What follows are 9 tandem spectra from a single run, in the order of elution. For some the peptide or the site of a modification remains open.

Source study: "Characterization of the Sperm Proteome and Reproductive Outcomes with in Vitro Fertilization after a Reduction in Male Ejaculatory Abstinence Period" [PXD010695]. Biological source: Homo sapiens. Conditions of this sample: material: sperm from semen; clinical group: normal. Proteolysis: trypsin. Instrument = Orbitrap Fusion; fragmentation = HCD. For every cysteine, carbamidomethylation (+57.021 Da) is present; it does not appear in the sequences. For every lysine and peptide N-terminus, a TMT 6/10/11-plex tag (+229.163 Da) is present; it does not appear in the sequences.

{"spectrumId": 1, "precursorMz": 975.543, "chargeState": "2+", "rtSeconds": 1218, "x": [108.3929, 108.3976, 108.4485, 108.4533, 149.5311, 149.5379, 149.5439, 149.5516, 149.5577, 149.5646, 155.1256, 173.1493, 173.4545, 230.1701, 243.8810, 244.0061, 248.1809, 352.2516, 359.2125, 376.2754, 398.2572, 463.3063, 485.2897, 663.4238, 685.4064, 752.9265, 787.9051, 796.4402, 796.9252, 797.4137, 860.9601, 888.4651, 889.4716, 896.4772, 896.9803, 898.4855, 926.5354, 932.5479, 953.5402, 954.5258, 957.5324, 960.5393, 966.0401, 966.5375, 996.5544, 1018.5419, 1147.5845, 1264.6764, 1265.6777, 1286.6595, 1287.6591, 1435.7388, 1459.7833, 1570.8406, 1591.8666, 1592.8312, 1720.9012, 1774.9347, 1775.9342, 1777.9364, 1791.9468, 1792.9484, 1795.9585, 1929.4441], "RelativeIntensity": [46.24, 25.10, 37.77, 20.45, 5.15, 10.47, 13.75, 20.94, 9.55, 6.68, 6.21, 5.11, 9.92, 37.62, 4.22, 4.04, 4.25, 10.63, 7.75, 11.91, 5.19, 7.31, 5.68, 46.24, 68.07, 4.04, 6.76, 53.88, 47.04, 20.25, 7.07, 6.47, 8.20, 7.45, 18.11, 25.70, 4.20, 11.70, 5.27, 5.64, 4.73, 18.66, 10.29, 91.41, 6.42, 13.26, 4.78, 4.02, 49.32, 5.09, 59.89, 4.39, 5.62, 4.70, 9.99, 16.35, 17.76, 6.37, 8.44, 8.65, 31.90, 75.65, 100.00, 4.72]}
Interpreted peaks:
m/z 376.2754: y1 +K
m/z 463.3063: y2 +S
m/z 663.4238: y4 +SI
m/z 1018.5419: y7 +FAD(na)
m/z 1147.5845: y8 +E
m/z 752.9265: y9++ +K
m/z 1591.8666: y10 +S
m/z 796.4402: y10++
m/z 359.2125: b1 +E
m/z 932.5479: b4 +SKE
m/z 1287.6591: b7 +FAD(na)
m/z 787.9051: b10++ +SIS
m/z 966.5375: parent-H2O++
m/z 230.1701: intact tag
Possible peptides:
#1 ESKEFADSISK + a sodium ion in place of a proton (+21.982 Da) (site open) | highly likely, 90%
From protein: A-kinase anchor protein 4 (AKAP4, Q5JQC9)

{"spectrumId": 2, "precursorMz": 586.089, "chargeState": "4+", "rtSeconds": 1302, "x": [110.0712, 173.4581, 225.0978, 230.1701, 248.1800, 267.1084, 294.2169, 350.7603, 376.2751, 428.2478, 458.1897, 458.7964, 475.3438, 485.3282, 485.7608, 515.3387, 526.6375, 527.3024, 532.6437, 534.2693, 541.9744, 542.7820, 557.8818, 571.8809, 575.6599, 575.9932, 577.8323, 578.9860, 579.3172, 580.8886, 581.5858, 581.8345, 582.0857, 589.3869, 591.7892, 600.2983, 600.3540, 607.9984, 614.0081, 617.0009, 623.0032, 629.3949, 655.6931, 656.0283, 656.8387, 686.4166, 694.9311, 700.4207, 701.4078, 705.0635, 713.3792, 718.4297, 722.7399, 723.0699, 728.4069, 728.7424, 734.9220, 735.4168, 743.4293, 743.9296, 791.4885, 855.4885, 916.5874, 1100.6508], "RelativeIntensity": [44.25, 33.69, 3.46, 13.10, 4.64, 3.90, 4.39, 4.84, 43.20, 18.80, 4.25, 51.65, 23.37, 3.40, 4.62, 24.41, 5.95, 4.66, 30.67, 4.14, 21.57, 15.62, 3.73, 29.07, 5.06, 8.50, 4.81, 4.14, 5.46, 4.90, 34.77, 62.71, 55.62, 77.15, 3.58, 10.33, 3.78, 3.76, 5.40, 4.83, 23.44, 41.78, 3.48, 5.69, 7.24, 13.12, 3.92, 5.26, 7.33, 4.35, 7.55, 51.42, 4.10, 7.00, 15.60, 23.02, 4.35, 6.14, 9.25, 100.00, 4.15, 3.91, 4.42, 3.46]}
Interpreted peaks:
m/z 376.2751: y1 +K
m/z 475.3438: y2 +V
m/z 589.3869: y3 +N
m/z 718.4297: y4 +E
m/z 855.4885: y5 +H
m/z 428.2478: y5++
m/z 485.7608: y6++ +D
m/z 542.7820: y7++ +N
m/z 600.2983: y8++ +N(deam)
m/z 656.8387: y9++ +I
m/z 713.3792: y10++ +I
m/z 294.2169: b1++ +K
m/z 350.7603: b2++ +L
m/z 916.5874: b4 +TD
m/z 458.7964: b4++
m/z 515.3387: b5++ +I
m/z 571.8809: b6++ +I
m/z 629.3949: b7++ +N(deam)
m/z 686.4166: b8++ +N
m/z 743.9296: b9++ +D
m/z 541.9744: b10+++ +H
m/z 623.0032: b12+++ +EN
m/z 656.0283: b13+++ +V
m/z 700.4207: y4-H2O
m/z 701.4078: y4-NH3
m/z 534.2693: y7-NH3++
m/z 734.9220: b9-H2O++
m/z 735.4168: b9-NH3++
m/z 581.5858: parent-H2O++++
m/z 581.8345: parent-NH3++++
m/z 267.1084: int(HE)
m/z 458.1897: int(IN(deam)ND)
m/z 110.0712: H immonium
m/z 230.1701: intact tag
m/z 582.0857: parent-NH3++++ iso1
Possible peptides:
#1 KLTDIIN(deam)NDHENVK | almost certain, 99%
From protein: Glycerol-3-phosphate dehydrogenase 1-like protein (GPD1L, Q8N335)

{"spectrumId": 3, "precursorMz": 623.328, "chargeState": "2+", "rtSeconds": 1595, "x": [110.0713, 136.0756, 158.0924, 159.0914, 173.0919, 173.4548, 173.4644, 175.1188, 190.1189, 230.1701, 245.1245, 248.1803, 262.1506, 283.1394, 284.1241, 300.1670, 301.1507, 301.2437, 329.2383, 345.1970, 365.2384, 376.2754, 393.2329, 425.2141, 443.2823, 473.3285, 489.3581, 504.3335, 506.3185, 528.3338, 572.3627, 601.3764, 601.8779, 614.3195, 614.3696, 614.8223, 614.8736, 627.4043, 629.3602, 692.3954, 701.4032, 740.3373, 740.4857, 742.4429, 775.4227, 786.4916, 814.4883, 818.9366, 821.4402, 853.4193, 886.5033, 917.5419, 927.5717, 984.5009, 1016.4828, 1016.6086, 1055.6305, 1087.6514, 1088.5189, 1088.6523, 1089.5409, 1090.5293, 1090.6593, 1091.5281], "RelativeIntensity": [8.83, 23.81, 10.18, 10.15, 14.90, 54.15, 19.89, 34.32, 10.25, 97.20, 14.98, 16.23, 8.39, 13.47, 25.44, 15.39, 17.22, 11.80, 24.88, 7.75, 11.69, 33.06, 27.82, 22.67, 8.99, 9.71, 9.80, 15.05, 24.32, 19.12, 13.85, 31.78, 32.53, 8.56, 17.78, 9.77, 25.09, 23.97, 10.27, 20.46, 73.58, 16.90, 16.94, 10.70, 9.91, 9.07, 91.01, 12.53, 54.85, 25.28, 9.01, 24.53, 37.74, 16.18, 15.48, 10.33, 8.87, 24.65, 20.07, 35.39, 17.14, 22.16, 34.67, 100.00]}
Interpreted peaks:
m/z 175.1188: y1 +R
m/z 262.1506: y2 +S
m/z 425.2141: y3 +Y
m/z 740.3373: y5 +WE
m/z 853.4193: y6 +I
m/z 393.2329: b1 +Y
m/z 506.3185: b2 +I
m/z 692.3954: b3 +W
m/z 821.4402: b4 +E
m/z 984.5009: b5 +Y
m/z 158.0924: y1-NH3
m/z 245.1245: y2-NH3
m/z 365.2384: a1
m/z 614.3195: parent-H2O++
m/z 136.0756: Y immonium
m/z 159.0914: W immonium
m/z 230.1701: intact tag
m/z 614.8223: parent-H2O++ iso1
Possible peptides:
#1 YIWEYSR | almost certain, 99%
From protein: Bifunctional glutamate/proline--tRNA ligase (EPRS1, P07814); Peptide ends: one end was not made by the enzyme

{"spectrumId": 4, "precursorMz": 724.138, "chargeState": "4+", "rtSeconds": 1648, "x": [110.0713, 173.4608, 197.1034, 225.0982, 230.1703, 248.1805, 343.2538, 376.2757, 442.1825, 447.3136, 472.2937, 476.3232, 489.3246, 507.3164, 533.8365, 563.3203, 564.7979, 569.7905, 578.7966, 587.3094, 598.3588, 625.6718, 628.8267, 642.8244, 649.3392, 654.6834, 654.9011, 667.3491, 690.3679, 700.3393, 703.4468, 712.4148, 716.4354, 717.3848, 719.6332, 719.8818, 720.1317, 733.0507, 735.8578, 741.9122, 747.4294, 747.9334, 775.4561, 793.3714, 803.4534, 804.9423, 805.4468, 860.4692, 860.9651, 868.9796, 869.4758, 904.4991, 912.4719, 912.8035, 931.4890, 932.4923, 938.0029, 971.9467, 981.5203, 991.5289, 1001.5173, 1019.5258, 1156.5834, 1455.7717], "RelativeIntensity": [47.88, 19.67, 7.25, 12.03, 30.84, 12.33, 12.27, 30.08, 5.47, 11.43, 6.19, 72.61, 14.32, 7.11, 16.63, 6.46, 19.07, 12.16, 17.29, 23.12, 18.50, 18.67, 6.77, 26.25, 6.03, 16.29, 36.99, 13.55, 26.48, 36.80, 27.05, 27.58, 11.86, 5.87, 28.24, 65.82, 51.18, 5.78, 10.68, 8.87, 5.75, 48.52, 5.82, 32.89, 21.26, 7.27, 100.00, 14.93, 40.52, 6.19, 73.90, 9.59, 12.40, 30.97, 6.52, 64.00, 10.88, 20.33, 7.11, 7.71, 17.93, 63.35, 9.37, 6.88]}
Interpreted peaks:
m/z 376.2757: y1 +K
m/z 447.3136: y2 +A
m/z 476.3232: y4++ +FK
m/z 533.8365: y5++ +D
m/z 598.3588: y6++ +E
m/z 654.9011: y7++ +I
m/z 712.4148: y8++ +D
m/z 747.9334: y9++ +A
m/z 805.4468: y10++ +D
m/z 869.4758: y11++ +Q
m/z 938.0029: y12++ +H
m/z 625.6718: y12+++
m/z 981.5203: y13++ +S
m/z 654.6834: y13+++
m/z 343.2538: b1 +I
m/z 472.2937: b2 +E
m/z 690.3679: b3 +W(diox)
m/z 803.4534: b4 +L
m/z 932.4923: b5 +E
m/z 1019.5258: b6 +S
m/z 1156.5834: b7 +H
m/z 578.7966: b7++
m/z 642.8244: b8++ +Q
m/z 700.3393: b9++ +D
m/z 735.8578: b10++ +A
m/z 793.3714: b11++ +D
m/z 971.9467: b14++ +IED
m/z 860.4692: y11-H2O++
m/z 860.9651: y11-NH3++
m/z 1001.5173: b6-H2O
m/z 569.7905: b7-H2O++
m/z 775.4561: a4
m/z 904.4991: a5
m/z 991.5289: a6
m/z 719.6332: parent-H2O++++
m/z 719.8818: parent-NH3++++
m/z 197.1034: int(SH-CO)
m/z 225.0982: int(SH)
m/z 110.0713: H immonium
m/z 230.1703: intact tag
m/z 720.1317: parent-NH3++++ iso1
Possible peptides:
#1 IEW(diox)LESHQDADIEDFKAK | highly likely, 90%
From protein: Endoplasmic reticulum chaperone BiP (HSPA5, P11021)

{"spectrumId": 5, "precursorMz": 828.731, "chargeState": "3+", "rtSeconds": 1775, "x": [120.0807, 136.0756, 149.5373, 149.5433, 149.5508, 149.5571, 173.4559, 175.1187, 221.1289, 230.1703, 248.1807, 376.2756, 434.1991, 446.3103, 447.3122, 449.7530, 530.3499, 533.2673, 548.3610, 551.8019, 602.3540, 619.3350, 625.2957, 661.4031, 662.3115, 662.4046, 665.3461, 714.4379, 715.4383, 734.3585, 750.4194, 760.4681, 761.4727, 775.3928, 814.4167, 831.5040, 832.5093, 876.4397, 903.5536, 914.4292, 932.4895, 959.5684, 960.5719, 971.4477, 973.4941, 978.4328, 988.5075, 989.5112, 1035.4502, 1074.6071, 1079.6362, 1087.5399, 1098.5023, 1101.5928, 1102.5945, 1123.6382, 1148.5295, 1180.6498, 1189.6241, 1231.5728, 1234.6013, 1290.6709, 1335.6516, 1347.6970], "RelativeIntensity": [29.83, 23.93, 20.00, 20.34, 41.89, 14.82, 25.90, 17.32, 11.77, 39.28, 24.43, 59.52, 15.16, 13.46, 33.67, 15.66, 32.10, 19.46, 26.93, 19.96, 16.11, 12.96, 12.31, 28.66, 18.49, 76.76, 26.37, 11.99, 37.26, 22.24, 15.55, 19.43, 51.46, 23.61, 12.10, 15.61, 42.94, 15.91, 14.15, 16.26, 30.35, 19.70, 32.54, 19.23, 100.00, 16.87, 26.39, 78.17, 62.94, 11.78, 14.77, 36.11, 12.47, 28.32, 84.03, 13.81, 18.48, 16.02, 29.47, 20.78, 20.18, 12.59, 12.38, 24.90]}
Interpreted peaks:
m/z 175.1187: y1 +R
m/z 434.1991: y4 +GSD
m/z 533.2673: y5 +V
m/z 662.3115: y6 +E
m/z 775.3928: y7 +L
m/z 876.4397: y8 +T
m/z 973.4941: y9 +P
m/z 1087.5399: y10 +N
m/z 1234.6013: y11 +F
m/z 1335.6516: y12 +T
m/z 619.3350: b3 +M(ox)EL
m/z 734.3585: b4 +D
m/z 978.4328: b6 +ED
m/z 1035.4502: b7 +G
m/z 1148.5295: b8 +L
m/z 914.4292: b6-CH4SO
m/z 971.4477: b7-CH4SO
m/z 1231.5728: b9-H2O
m/z 120.0807: F immonium
m/z 230.1703: intact tag
Possible peptides:
#1 M(ox)ELDEDGLTFNPTLEVGSDR via the M+1 peak | almost certain, 99%
From protein: Dynein axonemal heavy chain 17 (DNAH17, Q9UFH2)

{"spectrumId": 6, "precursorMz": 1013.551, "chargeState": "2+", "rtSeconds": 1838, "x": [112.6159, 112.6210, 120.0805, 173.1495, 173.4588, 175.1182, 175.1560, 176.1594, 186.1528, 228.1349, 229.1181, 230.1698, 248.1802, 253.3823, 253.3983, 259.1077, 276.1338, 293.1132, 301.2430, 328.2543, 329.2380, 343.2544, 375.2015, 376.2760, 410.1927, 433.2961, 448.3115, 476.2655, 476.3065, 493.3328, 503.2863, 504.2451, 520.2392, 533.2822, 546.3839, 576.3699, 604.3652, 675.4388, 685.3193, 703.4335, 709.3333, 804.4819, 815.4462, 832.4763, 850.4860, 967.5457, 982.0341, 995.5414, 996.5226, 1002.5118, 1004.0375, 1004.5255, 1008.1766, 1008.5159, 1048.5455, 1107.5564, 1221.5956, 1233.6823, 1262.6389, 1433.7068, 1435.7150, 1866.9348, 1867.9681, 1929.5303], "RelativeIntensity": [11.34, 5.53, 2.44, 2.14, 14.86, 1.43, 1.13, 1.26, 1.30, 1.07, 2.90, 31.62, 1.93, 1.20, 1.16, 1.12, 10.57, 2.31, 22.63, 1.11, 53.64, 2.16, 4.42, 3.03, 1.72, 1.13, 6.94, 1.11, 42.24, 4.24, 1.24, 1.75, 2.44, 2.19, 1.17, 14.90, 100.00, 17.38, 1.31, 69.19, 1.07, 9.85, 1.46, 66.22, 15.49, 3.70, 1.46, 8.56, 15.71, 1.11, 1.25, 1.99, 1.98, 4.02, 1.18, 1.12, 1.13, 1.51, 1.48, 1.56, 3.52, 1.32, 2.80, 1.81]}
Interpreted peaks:
m/z 376.2760: y1 +K
m/z 433.2961: y2 +G
m/z 546.3839: y3 +L
m/z 1262.6389: y9
m/z 343.2544: b1 +I
m/z 503.2863: b2 +C
m/z 850.4860: b5 +FLS
m/z 1107.5564: b7 +QE
m/z 1004.0375: parent-H2O++
m/z 1004.5255: parent-NH3++
m/z 120.0805: F immonium
m/z 230.1698: intact tag
Possible peptides:
#1 ICFLSQEENELGK via the M+1 peak | about even, 45%

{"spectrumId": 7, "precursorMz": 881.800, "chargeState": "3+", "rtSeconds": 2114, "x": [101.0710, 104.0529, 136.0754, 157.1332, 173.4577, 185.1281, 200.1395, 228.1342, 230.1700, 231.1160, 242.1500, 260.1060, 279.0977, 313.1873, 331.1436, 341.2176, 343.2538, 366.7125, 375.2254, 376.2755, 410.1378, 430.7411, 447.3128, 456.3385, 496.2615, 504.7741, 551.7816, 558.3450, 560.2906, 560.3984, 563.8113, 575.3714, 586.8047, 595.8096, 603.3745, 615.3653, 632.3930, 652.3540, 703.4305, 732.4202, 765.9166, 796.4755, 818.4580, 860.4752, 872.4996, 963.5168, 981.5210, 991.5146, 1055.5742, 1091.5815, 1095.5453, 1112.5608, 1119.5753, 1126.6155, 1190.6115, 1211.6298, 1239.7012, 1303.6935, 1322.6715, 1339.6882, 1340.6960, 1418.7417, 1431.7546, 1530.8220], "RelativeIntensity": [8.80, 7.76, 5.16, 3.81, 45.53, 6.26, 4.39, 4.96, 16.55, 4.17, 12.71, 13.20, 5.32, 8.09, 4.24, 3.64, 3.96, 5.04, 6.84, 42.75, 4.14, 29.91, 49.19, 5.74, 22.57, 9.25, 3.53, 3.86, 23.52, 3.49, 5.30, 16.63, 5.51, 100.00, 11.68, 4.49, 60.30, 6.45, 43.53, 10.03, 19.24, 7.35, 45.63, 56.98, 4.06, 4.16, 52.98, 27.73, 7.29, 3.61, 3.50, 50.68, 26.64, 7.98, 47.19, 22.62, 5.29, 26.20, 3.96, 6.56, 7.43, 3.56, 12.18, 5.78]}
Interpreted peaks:
m/z 376.2755: y1 +K
m/z 447.3128: y2 +A
m/z 575.3714: y3 +Q
m/z 632.3930: y4 +G
m/z 703.4305: y5 +A
m/z 818.4580: y6 +D
m/z 981.5210: y7 +Y
m/z 1112.5608: y8 +M
m/z 1211.6298: y9 +V
m/z 1339.6882: y10 +Q
m/z 343.2538: b1 +L
m/z 456.3385: b2 +L
m/z 603.3745: b3 +M(ox)
m/z 732.4202: b4 +E
m/z 860.4752: b5 +Q
m/z 991.5146: b6 +M
m/z 1119.5753: b7 +Q
m/z 1190.6115: b8 +A
m/z 1303.6935: b9 +L
m/z 1431.7546: b10 +Q
m/z 1530.8220: b11 +V
m/z 558.3450: y3-NH3
m/z 615.3653: y4-NH3
m/z 963.5168: y7-H2O
m/z 1322.6715: y10-NH3
m/z 796.4755: b5-CH4SO
m/z 1055.5742: b7-CH4SO
m/z 1126.6155: b8-CH4SO
m/z 1239.7012: b9-CH4SO
m/z 1091.5815: a7
m/z 157.1332: int(AL-CO)
m/z 185.1281: int(AL)
m/z 200.1395: int(QV-CO)
m/z 228.1342: int(QV)
m/z 231.1160: int(VM)
m/z 242.1500: int(LQ)
m/z 260.1060: int(QM)
m/z 279.0977: int(YD)
m/z 313.1873: int(QAL)
m/z 331.1436: int(MQA)
m/z 341.2176: int(LQV)
m/z 410.1378: int(MYD)
m/z 101.0710: Q immonium
m/z 104.0529: M immonium
m/z 136.0754: Y immonium
m/z 230.1700: intact tag
m/z 1340.6960: y10 iso1
Possible peptides:
#1 LLM(ox)EQMQALQVMYDAGQAK via the M+1 peak | almost certain, 99%
From protein: Coiled-coil domain-containing protein 136 (CCDC136, Q96JN2)

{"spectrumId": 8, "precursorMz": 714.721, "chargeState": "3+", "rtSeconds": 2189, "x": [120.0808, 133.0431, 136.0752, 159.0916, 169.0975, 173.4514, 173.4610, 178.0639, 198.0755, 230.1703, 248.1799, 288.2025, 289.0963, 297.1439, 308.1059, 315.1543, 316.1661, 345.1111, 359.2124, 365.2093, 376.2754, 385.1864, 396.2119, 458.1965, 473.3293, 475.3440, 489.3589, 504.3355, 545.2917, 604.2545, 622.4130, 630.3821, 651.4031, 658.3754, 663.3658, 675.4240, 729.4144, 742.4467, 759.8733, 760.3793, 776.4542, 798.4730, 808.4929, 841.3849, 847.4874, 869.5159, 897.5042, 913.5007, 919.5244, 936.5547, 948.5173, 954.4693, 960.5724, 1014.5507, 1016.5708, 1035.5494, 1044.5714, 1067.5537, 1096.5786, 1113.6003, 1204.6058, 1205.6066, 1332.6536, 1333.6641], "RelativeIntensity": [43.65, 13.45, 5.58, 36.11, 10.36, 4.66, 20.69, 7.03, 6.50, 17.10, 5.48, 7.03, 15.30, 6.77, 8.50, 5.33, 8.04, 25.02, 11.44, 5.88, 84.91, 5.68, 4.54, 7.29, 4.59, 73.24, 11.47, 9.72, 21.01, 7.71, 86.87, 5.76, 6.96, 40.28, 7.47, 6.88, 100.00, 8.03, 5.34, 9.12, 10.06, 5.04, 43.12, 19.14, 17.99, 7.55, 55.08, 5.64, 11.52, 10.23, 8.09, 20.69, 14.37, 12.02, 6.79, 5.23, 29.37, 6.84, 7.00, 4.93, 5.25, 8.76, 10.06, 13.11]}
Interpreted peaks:
m/z 376.2754: y1 +K
m/z 475.3440: y2 +V
m/z 622.4130: y3 +F
m/z 808.4929: y4 +W
m/z 936.5547: y5 +Q
m/z 1096.5786: y6 +C
m/z 359.2124: b1 +E
m/z 545.2917: b2 +W
m/z 658.3754: b3 +I
m/z 729.4144: b4 +A
m/z 897.5042: b6 +PA
m/z 1044.5714: b7 +F
m/z 1204.6058: b8 +C
m/z 1332.6536: b9 +Q
m/z 919.5244: y5-NH3
m/z 630.3821: a3
m/z 1016.5708: a7
m/z 169.0975: int(AP)
m/z 289.0963: int(CQ)
m/z 308.1059: int(FC)
m/z 316.1661: int(PAF)
m/z 604.2545: int(PAFCQ)
m/z 120.0808: F immonium
m/z 133.0431: C(cam) immonium
m/z 159.0916: W immonium
m/z 230.1703: intact tag
m/z 1205.6066: b8 iso1
m/z 1333.6641: b9 iso1
Possible peptides:
#1 EWIAPAFCQWFVK via the M+2 peak | almost certain, 99%
From protein: Carboxypeptidase O (CPO, Q8IVL8)

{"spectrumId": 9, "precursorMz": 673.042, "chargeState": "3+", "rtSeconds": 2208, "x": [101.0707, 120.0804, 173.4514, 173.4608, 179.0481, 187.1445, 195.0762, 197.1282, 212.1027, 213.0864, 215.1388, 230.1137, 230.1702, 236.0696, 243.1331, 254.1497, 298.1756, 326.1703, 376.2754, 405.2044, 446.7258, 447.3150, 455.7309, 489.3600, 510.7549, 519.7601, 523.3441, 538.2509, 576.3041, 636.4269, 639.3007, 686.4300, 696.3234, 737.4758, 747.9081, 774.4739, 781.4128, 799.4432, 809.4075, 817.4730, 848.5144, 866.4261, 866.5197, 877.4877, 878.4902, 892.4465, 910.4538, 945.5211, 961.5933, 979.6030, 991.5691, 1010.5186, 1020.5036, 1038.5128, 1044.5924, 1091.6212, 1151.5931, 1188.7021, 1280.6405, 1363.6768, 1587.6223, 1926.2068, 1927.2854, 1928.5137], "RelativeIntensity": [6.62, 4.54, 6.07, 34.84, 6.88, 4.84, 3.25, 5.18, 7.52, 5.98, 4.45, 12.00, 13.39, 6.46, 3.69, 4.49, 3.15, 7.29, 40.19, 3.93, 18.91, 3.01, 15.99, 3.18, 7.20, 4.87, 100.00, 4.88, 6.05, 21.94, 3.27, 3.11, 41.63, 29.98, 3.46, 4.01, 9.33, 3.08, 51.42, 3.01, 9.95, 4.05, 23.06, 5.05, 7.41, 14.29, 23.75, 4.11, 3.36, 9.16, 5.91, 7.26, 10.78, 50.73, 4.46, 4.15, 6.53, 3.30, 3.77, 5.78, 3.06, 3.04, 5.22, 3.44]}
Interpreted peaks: nothing assigned
Possible peptides: no reliable match